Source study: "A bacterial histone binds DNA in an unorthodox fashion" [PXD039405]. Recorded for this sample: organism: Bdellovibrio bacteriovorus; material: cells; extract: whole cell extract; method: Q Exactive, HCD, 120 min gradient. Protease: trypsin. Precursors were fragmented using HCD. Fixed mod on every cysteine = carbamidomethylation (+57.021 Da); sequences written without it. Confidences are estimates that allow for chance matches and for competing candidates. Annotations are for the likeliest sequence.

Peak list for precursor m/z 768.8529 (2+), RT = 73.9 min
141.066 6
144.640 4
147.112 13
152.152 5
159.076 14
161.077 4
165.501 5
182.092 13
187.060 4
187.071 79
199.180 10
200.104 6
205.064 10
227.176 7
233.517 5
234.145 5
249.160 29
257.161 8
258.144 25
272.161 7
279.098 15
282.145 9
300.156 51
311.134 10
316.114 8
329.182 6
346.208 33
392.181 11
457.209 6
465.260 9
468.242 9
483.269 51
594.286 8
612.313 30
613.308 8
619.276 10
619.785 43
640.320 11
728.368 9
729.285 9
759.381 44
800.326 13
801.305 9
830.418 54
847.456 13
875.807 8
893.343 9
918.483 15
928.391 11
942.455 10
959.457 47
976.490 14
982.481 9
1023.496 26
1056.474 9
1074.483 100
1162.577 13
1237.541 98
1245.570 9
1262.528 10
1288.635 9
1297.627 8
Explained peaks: y1 = 147.112, y3 = 346.208, y4 = 483.269, y5 = 612.313, y6 = 759.381, y7 = 830.418, y8 = 959.457, y9 = 1074.483, y10 = 1237.541, y10 2+ = 619.276, b2 = 187.071, b3 = 300.156, b11 = 1262.528, y2-H2O = 257.161, y2-NH3 = 258.144, y3-NH3 = 329.182, y9-H2O = 1056.474, b3-H2O = 282.145, a2 = 159.076, a3 = 272.161, internal AQ = 200.104, internal YD = 279.098, internal DEA = 316.114, internal IYD = 392.181
Peptide: GEIYDEAFEHAQK (99%)
Mods: none; Formula: C68H97N17O24; Calculated monoisotopic mass: 1535.6892 Da; Backbone bonds with an ion: 11 of 12; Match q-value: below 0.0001; Observed mass: 1535.691 Da; Residues whose order the peaks leave open: G1-E2